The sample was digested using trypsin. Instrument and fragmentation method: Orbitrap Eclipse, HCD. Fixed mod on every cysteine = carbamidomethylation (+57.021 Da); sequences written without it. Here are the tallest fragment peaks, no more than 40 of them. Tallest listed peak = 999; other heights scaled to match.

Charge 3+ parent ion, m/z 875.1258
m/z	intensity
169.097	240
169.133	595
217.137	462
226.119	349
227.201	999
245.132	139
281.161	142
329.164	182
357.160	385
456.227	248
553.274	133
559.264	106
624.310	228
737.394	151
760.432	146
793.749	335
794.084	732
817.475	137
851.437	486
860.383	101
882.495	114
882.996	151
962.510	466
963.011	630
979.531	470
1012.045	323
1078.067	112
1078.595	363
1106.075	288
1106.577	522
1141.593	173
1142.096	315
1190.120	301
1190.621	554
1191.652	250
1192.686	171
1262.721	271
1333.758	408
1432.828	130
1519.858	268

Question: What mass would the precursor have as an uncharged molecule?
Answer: 2622.356 Da, the result of (m/z minus 1.00728) times 3.

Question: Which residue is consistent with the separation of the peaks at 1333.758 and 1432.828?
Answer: They sit 99.070 apart, and that matches valine (V) (residue mass 99.068).

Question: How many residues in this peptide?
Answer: Residues: 24.

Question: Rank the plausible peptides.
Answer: LMPAGMVCMLSVAALVKNLATYNR
Est. probability: 99%

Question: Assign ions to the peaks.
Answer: int PA = 169.10; a2 = 217.14; int PAG = 226.12; b2 = 245.13; int MPAG = 357.16; int PAGMV = 456.23; y4 = 553.27; y5 = 624.31; y6 = 737.39; y14^2+ = 760.43; y22^3+ = 793.75; y22^3+ iso1 = 794.08; y7 = 851.44; b8 = 860.38; y16^2+ = 882.50; y16^2+ iso1 = 883.00; y17^2+ = 962.51; y17^2+ iso1 = 963.01; y8 = 979.53; y18^2+ = 1012.05; b21-17^2+ = 1078.07; y9 = 1078.60; y20^2+ = 1106.08; y20^2+ iso1 = 1106.58; y21^2+ = 1141.59; y21^2+ iso1 = 1142.10; y22^2+ = 1190.12; y22^2+ iso1 = 1190.62; y11 = 1262.72; y12 = 1333.76; y13 = 1432.83; y14 = 1519.86